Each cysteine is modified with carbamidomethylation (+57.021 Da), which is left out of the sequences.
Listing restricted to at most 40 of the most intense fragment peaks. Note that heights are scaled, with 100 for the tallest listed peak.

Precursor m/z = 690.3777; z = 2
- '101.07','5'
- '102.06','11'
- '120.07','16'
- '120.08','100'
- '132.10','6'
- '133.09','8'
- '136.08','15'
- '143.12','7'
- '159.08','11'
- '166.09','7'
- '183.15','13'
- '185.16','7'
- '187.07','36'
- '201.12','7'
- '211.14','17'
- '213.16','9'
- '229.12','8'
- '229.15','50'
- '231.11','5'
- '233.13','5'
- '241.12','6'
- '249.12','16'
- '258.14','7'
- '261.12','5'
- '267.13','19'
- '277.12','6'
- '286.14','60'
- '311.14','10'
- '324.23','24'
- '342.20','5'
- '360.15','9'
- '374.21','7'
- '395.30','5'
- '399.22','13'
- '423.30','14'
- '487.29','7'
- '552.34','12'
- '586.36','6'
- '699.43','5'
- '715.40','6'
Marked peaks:
120.08,imm(F)
286.14,b(3)
187.07,b(2)
324.23,internal-PIL
267.13,y(2)
211.14,internal-PI
249.12,y(2)-H2O
120.07,y(1)
136.08,imm(Y)
423.30,internal-PILV
183.15,internal-PI-CO
399.22,b(4)
552.34,internal-PILVE
159.08,a(2)
102.06,y(1)-H2O
213.16,internal-VI
229.12,internal-VE
374.21,internal-IYP
258.14,a(3)
185.16,internal-VI-CO
487.29,internal-IYPI
201.12,internal-VE-CO
277.12,internal-EF
261.12,internal-YP
342.20,internal-LVE
233.13,internal-YP-CO
Sequences that fit:
  DAVIYPILVEFT 0.65

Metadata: Sample species: Mus musculus. The sample: strain: NOD; material: pancreatic islets. The proteins had been digested by trypsin. Instrument: timsTOF. Peaks come from MaxQuant's processed lists, in which most multiply charged fragments are given as 1+.